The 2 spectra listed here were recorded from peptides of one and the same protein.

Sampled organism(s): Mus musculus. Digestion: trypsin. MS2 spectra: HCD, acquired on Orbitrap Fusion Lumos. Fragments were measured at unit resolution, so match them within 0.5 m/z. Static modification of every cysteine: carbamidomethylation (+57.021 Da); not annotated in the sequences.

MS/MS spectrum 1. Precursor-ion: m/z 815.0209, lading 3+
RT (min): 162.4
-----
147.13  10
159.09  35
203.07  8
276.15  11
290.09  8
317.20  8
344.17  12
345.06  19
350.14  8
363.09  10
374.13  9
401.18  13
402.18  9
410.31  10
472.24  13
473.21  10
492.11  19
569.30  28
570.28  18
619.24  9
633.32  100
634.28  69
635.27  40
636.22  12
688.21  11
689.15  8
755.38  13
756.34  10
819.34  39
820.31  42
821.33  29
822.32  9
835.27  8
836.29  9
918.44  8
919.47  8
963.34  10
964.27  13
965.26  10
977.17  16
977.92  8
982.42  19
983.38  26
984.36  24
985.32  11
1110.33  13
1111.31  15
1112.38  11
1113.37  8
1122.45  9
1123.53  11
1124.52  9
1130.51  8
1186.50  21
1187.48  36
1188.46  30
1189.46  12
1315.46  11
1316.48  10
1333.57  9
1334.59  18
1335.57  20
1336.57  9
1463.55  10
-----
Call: DSCEPVM[Oxidation]QFFGFYWPEM[Oxidation]LK
Confidence: 0.99
Peak identities:
-----
147.13  10 <y1>
159.09  35 <Imm-W>
203.07  8 <b2>
276.15  11 <unknown>
290.09  8 <unknown>
317.20  8 <y5^2>
344.17  12 <unknown>
345.06  19 <b3-18>
350.14  8 <unknown>
363.09  10 <b3>
374.13  9 <unknown>
401.18  13 <unknown>
402.18  9 <unknown>
410.31  10 <y6^2>
472.24  13 <unknown>
473.21  10 <unknown>
492.11  19 <b4>
569.30  28 <unknown>
570.28  18 <unknown>
619.24  9 <unknown>
633.32  100 <y5>
634.28  69 <unknown>
635.27  40 <unknown>
636.22  12 <unknown>
688.21  11 <b6>
689.15  8 <unknown>
755.38  13 <unknown>
756.34  10 <unknown>
819.34  39 <y6>
820.31  42 <unknown>
821.33  29 <unknown>
822.32  9 <unknown>
835.27  8 <b7>
836.29  9 <unknown>
918.44  8 <unknown>
919.47  8 <unknown>
963.34  10 <b8>
964.27  13 <unknown>
965.26  10 <unknown>
977.17  16 <unknown>
977.92  8 <unknown>
982.42  19 <y7>
983.38  26 <unknown>
984.36  24 <unknown>
985.32  11 <unknown>
1110.33  13 <b9>
1111.31  15 <unknown>
1112.38  11 <unknown>
1113.37  8 <unknown>
1122.45  9 <unknown>
1123.53  11 <unknown>
1124.52  9 <unknown>
1130.51  8 <unknown>
1186.50  21 <y9>
1187.48  36 <unknown>
1188.46  30 <unknown>
1189.46  12 <unknown>
1315.46  11 <unknown>
1316.48  10 <unknown>
1333.57  9 <y10>
1334.59  18 <unknown>
1335.57  20 <unknown>
1336.57  9 <unknown>
1463.55  10 <unknown>
-----

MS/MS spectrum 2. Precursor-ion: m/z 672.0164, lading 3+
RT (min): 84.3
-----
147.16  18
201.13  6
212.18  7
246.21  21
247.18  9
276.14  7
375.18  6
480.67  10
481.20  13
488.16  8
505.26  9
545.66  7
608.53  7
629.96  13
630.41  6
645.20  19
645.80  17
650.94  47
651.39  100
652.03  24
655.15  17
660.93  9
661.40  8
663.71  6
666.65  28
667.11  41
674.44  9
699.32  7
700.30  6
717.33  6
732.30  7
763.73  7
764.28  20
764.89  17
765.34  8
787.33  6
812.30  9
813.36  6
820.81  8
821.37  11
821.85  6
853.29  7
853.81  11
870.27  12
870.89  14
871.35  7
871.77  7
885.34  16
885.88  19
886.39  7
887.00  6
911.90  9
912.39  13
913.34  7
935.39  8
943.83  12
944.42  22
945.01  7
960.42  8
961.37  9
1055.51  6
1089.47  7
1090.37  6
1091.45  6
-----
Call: KM[Oxidation]VLPNLLEHETM[Oxidation]AEVK
Confidence: 0.99
Peak identities:
-----
147.16  18 <y1>
201.13  6 <unknown>
212.18  7 <unknown>
246.21  21 <y2>
247.18  9 <unknown>
276.14  7 <b2>
375.18  6 <unknown>
480.67  10 <unknown>
481.20  13 <y8^2>
488.16  8 <b4>
505.26  9 <unknown>
545.66  7 <unknown>
608.53  7 <unknown>
629.96  13 <unknown>
630.41  6 <unknown>
645.20  19 <unknown>
645.80  17 <unknown>
650.94  47 <unknown>
651.39  100 <unknown>
652.03  24 <unknown>
655.15  17 <unknown>
660.93  9 <b11^2>
661.40  8 <unknown>
663.71  6 <unknown>
666.65  28 <unknown>
667.11  41 <unknown>
674.44  9 <unknown>
699.32  7 <b6>
700.30  6 <unknown>
717.33  6 <unknown>
732.30  7 <unknown>
763.73  7 <unknown>
764.28  20 <y13^2>
764.89  17 <unknown>
765.34  8 <unknown>
787.33  6 <unknown>
812.30  9 <unknown>
813.36  6 <unknown>
820.81  8 <y14^2 or b14^2>
821.37  11 <unknown>
821.85  6 <unknown>
853.29  7 <unknown>
853.81  11 <unknown>
870.27  12 <y15^2>
870.89  14 <unknown>
871.35  7 <unknown>
871.77  7 <unknown>
885.34  16 <b15^2>
885.88  19 <unknown>
886.39  7 <unknown>
887.00  6 <unknown>
911.90  9 <unknown>
912.39  13 <unknown>
913.34  7 <unknown>
935.39  8 <unknown>
943.83  12 <y16^2>
944.42  22 <unknown>
945.01  7 <unknown>
960.42  8 <y8>
961.37  9 <unknown>
1055.51  6 <unknown>
1089.47  7 <y9>
1090.37  6 <unknown>
1091.45  6 <unknown>
-----

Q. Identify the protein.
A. Secreted frizzled-related protein 1 (Sfrp1, Q8C4U3).

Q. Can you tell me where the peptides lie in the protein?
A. KMVLPNLLEHETMAEVK (75-91), DSCEPVMQFFGFYWPEMLK (138-156).

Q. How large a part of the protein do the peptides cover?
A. 36 of 314 residues; coverage 11%.